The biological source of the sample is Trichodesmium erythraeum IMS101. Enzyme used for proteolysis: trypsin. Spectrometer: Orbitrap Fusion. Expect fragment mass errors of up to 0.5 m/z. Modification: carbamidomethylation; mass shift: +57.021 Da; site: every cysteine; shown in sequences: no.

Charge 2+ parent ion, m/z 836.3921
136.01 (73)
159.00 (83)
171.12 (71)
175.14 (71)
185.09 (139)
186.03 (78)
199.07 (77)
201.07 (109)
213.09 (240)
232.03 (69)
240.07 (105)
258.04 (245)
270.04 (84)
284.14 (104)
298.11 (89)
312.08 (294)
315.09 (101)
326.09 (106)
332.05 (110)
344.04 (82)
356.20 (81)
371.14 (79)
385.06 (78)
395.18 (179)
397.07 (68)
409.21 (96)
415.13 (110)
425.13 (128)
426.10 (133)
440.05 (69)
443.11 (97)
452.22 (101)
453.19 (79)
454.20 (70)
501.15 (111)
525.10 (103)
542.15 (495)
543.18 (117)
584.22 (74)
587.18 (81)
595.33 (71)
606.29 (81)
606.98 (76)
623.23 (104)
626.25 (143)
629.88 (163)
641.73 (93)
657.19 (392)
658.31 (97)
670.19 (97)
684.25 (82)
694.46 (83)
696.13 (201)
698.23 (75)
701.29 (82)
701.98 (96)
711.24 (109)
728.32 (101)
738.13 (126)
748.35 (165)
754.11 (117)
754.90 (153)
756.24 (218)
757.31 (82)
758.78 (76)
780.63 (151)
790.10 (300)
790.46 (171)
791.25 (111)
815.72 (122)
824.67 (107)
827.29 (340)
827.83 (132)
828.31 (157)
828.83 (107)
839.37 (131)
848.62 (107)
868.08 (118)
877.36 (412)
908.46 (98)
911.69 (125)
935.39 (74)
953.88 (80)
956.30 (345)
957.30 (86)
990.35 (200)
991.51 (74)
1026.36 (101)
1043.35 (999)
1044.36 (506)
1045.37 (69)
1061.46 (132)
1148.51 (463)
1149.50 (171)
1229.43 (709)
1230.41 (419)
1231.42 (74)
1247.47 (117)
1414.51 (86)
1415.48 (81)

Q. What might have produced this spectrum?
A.
1. SGLGQWSEAVDFYGR 99%

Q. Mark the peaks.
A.
y_1: 175.14
y_2: 232.03
y_3: 395.18
y_4: 542.15
y_5: 657.19
y_6: 756.24
y_8: 956.30
y_9: 1043.35
y_10: 1229.43
y_12: 1414.51
b_3: 258.04
b_4: 315.09
b_5: 443.11
y_4-NH3: 525.10
y_9-NH3: 1026.36
b_3-H2O: 240.07
b_5-H2O: 425.13
b_5-NH3: 426.10
b_7-H2O: 698.23
a_5: 415.13
imm. Y: 136.01
imm. W: 159.00
y_4+i: 543.18
y_5+i: 658.31
y_6+i: 757.31
y_8+i: 957.30
y_9+i: 1044.36
y_10+i: 1230.41
y_12+i: 1415.48

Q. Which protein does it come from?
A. Tetratricopeptide TPR_2 (Tery_3239, Q10ZH0), residues 159 to 173.

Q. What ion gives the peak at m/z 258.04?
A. The peak at m/z 258.04 belongs to b_3, i.e. the first 3 residues (SGL), charge 1+.